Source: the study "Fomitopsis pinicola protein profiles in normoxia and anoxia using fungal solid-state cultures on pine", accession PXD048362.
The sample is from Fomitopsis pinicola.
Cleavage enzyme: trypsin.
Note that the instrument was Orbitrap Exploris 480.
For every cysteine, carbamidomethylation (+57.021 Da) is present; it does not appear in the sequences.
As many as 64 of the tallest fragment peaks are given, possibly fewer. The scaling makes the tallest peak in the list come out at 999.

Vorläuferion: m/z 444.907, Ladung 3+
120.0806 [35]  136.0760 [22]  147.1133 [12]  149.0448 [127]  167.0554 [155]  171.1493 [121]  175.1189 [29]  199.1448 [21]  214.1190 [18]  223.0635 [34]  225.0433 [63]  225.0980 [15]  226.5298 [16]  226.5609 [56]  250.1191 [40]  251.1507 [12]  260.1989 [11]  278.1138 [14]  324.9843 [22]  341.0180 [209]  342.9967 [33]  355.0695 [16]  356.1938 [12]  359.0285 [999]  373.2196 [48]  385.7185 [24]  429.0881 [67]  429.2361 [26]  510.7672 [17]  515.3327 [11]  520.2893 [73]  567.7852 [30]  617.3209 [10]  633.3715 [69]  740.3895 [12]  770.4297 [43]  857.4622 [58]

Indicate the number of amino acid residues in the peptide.
Number of residues: 11.

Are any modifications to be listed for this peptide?
No, none to report.

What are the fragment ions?
175.1189 (y1 +R), 373.2196 (y3 +PT), 520.2893 (y4 +F), 633.3715 (y5 +L), 770.4297 (y6 +H), 385.7185 (y6^2), 857.4622 (y7 +S), 429.2361 (y7^2), 510.7672 (y8^2 +Y), 567.7852 (y9^2 +N), 617.3209 (y10^2 +V), 199.1448 (b2 +VV), 356.1938 (y3-NH3), 171.1493 (a2), 120.0806 (Imm-F), 136.0760 (Imm-Y)

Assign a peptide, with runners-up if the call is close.
VVNYSHLFPTR
Probability: 99%